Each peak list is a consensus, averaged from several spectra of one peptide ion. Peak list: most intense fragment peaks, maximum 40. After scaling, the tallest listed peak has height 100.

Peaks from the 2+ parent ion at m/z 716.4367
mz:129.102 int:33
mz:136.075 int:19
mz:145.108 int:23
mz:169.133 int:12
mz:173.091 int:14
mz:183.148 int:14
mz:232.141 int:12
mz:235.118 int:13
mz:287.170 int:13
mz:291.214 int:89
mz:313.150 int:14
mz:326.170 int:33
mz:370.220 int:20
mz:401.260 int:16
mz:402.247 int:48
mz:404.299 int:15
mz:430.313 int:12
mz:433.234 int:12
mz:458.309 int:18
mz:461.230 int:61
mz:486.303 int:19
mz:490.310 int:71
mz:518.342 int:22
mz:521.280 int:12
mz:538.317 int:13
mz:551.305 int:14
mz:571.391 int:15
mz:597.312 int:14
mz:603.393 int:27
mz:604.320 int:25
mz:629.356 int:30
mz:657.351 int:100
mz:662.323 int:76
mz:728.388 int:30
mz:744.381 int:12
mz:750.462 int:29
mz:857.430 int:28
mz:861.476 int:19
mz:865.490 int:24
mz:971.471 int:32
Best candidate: (+144.10)-SLLLEVDNLK(+144.10)
Assignment confidence: 0.99
Backbone bonds with an ion: 6 of 9
Labelled peaks:
291.21 y1
145.11 tag ion
518.34 y3
861.48 y6
458.31 b3
571.39 b4
404.30 y2
430.31 a3
232.14 b1

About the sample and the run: Source species: Plasmodium falciparum. Spectra were acquired by HCD fragmentation.